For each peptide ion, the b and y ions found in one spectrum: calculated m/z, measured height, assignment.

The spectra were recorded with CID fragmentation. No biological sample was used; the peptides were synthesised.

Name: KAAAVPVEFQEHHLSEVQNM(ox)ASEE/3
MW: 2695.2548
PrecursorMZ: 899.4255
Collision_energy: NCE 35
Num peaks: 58
271.1765 2 b3
277.1030 1 y2
319.2052 1 b7++
342.2136 3 b4
364.1351 3 y3
383.7265 1 b8++
435.1722 6 y4
441.2820 23 b5
457.2607 1 b9++
521.2900 1 b10++
538.3348 1 b6
582.2076 6 y5
637.4032 3 b7
654.3408 3 b12++
695.3012 2 y12++
696.2505 17 y6
722.8702 10 b13++
763.8306 10 y13++
766.4457 9 b8
779.4122 35 b14++
822.9283 28 b15++
824.3091 24 y7
828.3519 2 y14++
887.4496 41 b16++
892.3812 1 y15++
913.5142 2 b9
923.3775 18 y8
936.9838 89 b17++
965.9154 6 y16++
1001.0131 94 b18++
1030.4368 4 y17++
1041.5728 3 b10
1052.4200 3 y9
1058.0345 41 b19++
1079.9709 3 y18++
1128.4973 100 y19++
1131.5522 46 b20++
1139.4521 6 y10
1167.0708 59 b21++
1170.6154 9 b11
1178.0315 17 y20++
1210.5868 28 b22++
1213.5500 5 y21++
1249.0686 33 y22++
1252.5361 8 y11
1275.1082 8 b23++
1284.5872 64 y23++
1307.6743 2 b12
1389.5951 2 y12
1444.7332 1 b13
1526.6541 1 y13
1557.8173 1 b14
1644.8492 1 b15
1655.6965 1 y14
1773.8918 1 b16
1783.7551 1 y15
1872.9603 1 b17
1930.8236 1 y16

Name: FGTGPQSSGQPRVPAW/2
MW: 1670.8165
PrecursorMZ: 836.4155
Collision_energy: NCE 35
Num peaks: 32
276.1343 1 y2
306.1448 1 b3
363.1663 1 b4
373.1870 17 y3
460.2191 1 b5
472.2554 3 y4
499.2643 1 y9++
588.2776 3 b6
600.7914 1 b12++
628.3566 3 y5
650.3256 2 b13++
655.3360 9 y12++
675.3097 3 b7
683.8467 12 y13++
698.8521 4 b14++
725.4093 100 y6
734.3706 31 y14++
762.8813 3 y15++
819.3632 3 b9
853.4679 5 y7
910.4894 14 y8
947.4218 20 b10
997.5214 12 y9
1044.4745 1 b11
1084.5535 14 y10
1200.5756 5 b12
1212.6119 1 y11
1299.6440 39 b13
1309.6648 4 y12
1366.6863 1 y13
1467.7339 1 y14
1524.7554 1 y15

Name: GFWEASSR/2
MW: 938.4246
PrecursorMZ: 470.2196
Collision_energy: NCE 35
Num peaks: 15
175.1190 1 y1
205.0972 12 b2
262.1510 10 y2
275.1350 1 y5++
349.1830 23 y3
368.1747 100 y6++
391.1765 17 b3
420.2201 34 y4
441.7089 4 y7++
520.2191 20 b4
549.2627 32 y5
591.2562 18 b5
678.2882 8 b6
735.3420 47 y6
765.3203 2 b7

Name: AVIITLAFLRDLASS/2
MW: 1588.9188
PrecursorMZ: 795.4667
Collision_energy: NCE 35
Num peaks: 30
264.1190 3 y3
284.1969 1 b3
377.2031 1 y4
381.2112 2 y7++
397.2809 3 b4
490.2640 1 y9++
492.2300 4 y5
498.3286 2 b5
546.8060 6 y10++
597.3299 3 y11++
607.3688 30 b11++
611.4127 14 b6
648.3311 12 y6
663.9108 30 b12++
682.4498 92 b7
699.4294 100 b13++
710.4139 13 y13++
742.9454 80 b14++
761.4152 5 y7
829.5182 3 b8
908.4836 7 y8
942.6023 7 b9
979.5208 8 y9
1092.6047 3 y10
1098.7034 13 b10
1193.6525 4 y11
1213.7303 18 b11
1306.7366 1 y12
1326.8143 24 b12
1397.8514 7 b13

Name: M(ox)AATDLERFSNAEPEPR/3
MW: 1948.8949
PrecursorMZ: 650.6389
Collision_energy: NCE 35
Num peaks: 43
201.1108 1 y3++
219.0798 11 b2
249.6372 3 y4++
272.1717 15 y2
290.1169 7 b3
314.1585 2 y5++
349.6770 2 y6++
391.1646 9 b4
401.2143 3 y3
450.2145 2 y8++
452.7133 6 b8++
498.2671 52 y4
506.1915 6 b5
523.7487 6 y9++
526.2475 8 b9++
569.7635 9 b10++
601.7993 9 y10++
619.2756 11 b6
626.7850 11 b11++
627.3097 21 y5
662.3035 15 b12++
666.3206 14 y11++
698.3468 13 y6
722.8626 17 y12++
726.8248 34 b13++
748.3182 3 b7
775.3512 1 b14++
780.3761 35 y13++
812.3897 8 y7
830.8999 100 y14++
839.8725 10 b15++
866.4185 81 y15++
888.3989 7 b16++
899.4218 2 y8
901.9370 9 y16++
904.4193 1 b8
1046.4901 2 y9
1051.4877 3 b9
1138.5198 2 b10
1202.5913 1 y10
1252.5626 1 b11
1323.5997 1 b12
1452.6423 2 b13

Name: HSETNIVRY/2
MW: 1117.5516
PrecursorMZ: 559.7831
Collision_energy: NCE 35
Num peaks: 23
182.0812 1 y1
225.0982 37 b2
228.0979 1 b4++
285.1194 1 b5++
332.6925 1 y5++
338.1823 13 y2
341.6614 1 b6++
354.1408 6 b3
383.2163 1 y6++
391.1956 1 b7++
437.2507 20 y3
447.7376 1 y7++
455.1885 5 b4
469.2462 85 b8++
550.3348 3 y4
569.2314 4 b5
664.3777 20 y5
682.3155 12 b6
765.4254 49 y6
781.3839 10 b7
894.4680 88 y7
937.4850 1 b8
981.5000 100 y8

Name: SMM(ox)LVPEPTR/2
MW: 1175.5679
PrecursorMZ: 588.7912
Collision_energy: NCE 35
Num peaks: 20
175.1190 2 y1
219.0798 1 b2
276.1666 1 y2
300.1610 1 y5++
366.1152 6 b3
373.2194 5 y3
406.2372 1 y7++
479.1992 17 b4
502.2620 4 y4
545.2752 4 y9++
578.2676 61 b5
599.3148 100 y5
675.3204 4 b6
698.3832 20 y6
804.3630 3 b7
811.4672 6 y7
901.4158 1 b8
958.5026 2 y8
1002.4634 3 b9
1089.5431 1 y9

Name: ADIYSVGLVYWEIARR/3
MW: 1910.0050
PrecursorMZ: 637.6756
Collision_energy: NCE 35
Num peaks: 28
187.0713 1 b2
258.1743 1 y4++
300.1554 7 b3
331.2201 1 y2
402.2572 1 y3
415.7352 1 y6++
463.2187 4 b4
497.2669 1 y7++
515.3412 1 y4
546.8011 2 y8++
550.2507 3 b5
603.3431 5 y9++
631.8538 22 y10++
644.3839 1 y5
649.3192 1 b6
681.3881 8 y11++
706.3406 1 b7
724.9041 73 y12++
806.4357 100 y13++
819.4247 1 b8
830.4631 1 y6
862.9778 36 y14++
868.9540 1 b15++
918.4931 1 b9
920.4912 4 y15++
1081.5564 1 b10
1092.5948 1 y8
1267.6357 1 b11

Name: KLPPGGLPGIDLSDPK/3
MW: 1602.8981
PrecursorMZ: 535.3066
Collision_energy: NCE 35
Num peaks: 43
170.1232 1 b3++
180.0999 1 y3++
218.6496 1 b4++
242.1863 2 b2
244.1656 14 y2
247.1603 1 b5++
275.6710 1 b6++
280.1579 1 y5++
332.2130 4 b7++
337.6714 1 y6++
339.2391 1 b3
359.1925 7 y3
380.7394 4 b8++
394.2134 1 y7++
409.2502 2 b9++
436.2918 1 b4
446.2245 5 y4
465.7922 17 b10++
471.2505 100 y9++
493.3133 1 b5
523.3057 5 b11++
527.7926 1 y10++
550.3348 7 b6
556.3033 1 y11++
559.3086 3 y5
579.8477 7 b12++
623.3637 14 b13++
633.3405 1 y13++
663.4188 43 b7
674.3356 12 y6
680.8772 32 b14++
681.8668 12 y14++
729.4036 1 b15++
738.4089 1 y15++
760.4716 1 b8
787.4196 1 y7
817.4930 2 b9
844.4411 2 y8
930.5771 1 b10
941.4938 9 y9
1045.6040 1 b11
1054.5779 1 y10
1265.6736 1 y13

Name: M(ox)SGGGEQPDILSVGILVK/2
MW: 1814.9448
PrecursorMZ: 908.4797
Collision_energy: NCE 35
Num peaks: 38
292.0962 1 b3
349.1176 1 b4
359.2653 4 y3
406.1391 1 b5
471.3233 2 y9++
472.3493 2 y4
529.3708 12 y5
535.1817 4 b6
577.3632 1 y11++
628.4392 7 y6
641.3925 2 y12++
663.2403 16 b7
705.9138 1 y13++
715.4713 20 y7
734.4245 1 y14++
760.2930 1 b8
762.9352 1 y15++
791.4460 5 y16++
828.5553 19 y8
834.9620 4 y17++
875.3199 3 b9
941.6394 4 y9
988.4041 6 b10
1056.6664 2 y10
1101.4882 10 b11
1153.7191 100 y11
1188.5201 2 b12
1281.7777 20 y12
1287.5885 6 b13
1344.6100 2 b14
1410.8203 4 y13
1457.6941 7 b15
1467.8417 4 y14
1524.8632 3 y15
1570.7781 2 b16
1581.8846 1 y16
1668.9166 1 y17
1669.8466 2 b17

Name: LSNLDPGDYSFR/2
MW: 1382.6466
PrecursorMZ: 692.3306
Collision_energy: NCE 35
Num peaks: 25
201.1234 1 b2
315.1663 6 b3
322.1874 1 y2
409.2194 3 y3
421.1956 1 y7++
428.2504 10 b4
478.7090 1 y8++
535.2511 1 y9++
543.2773 53 b5
572.2827 7 y4
592.2725 6 y10++
635.7886 3 y11++
640.3301 2 b6
687.3097 1 y5
697.3515 1 b7
744.3311 3 y6
812.3785 4 b8
841.3839 100 y7
956.4108 40 y8
975.4418 2 b9
1062.4739 1 b10
1069.4949 6 y9
1183.5378 2 y10
1209.5422 1 b11
1270.5698 1 y11

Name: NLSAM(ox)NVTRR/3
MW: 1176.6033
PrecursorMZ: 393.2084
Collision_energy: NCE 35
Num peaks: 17
166.1137 1 y2++
175.1190 1 y1
216.6375 1 y3++
228.1343 10 b2
266.1717 1 y4++
315.1663 1 b3
323.1932 1 y5++
331.2201 1 y2
386.2034 1 b4
396.7109 1 y6++
432.2294 5 y7++
432.2677 5 y3
475.7455 100 y8++
502.2531 1 b9++
532.2875 4 y9++
645.3791 1 y5
647.2817 1 b6

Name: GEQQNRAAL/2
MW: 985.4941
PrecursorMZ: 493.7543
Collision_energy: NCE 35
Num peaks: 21
187.0713 3 b2
203.1390 7 y2
272.6637 1 y5++
274.1761 3 y3
315.1299 4 b3
336.6930 1 y6++
357.1699 1 b6++
392.6884 5 b7++
400.7223 21 y7++
428.2070 100 b8++
430.2773 4 y4
443.1885 3 b4
465.2436 1 y8++
544.3202 9 y5
557.2314 2 b5
672.3787 8 y6
713.3325 9 b6
784.3696 19 b7
800.4373 4 y7
855.4067 11 b8
929.4799 1 y8

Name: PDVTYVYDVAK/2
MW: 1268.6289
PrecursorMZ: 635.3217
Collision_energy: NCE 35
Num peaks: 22
213.0870 35 b2
218.1499 4 y2
298.1579 1 y5++
312.1554 33 b3
317.2183 9 y3
413.2031 19 b4
429.2238 1 y7++
432.2453 12 y4
479.7477 1 y8++
529.2819 2 y9++
576.2664 20 b5
595.3086 45 y5
675.3348 15 b6
694.3770 60 y6
838.3981 8 b7
857.4404 88 y7
953.4251 14 b8
958.4880 100 y8
1052.4935 5 b9
1057.5564 47 y9
1123.5306 5 b10
1172.5834 14 y10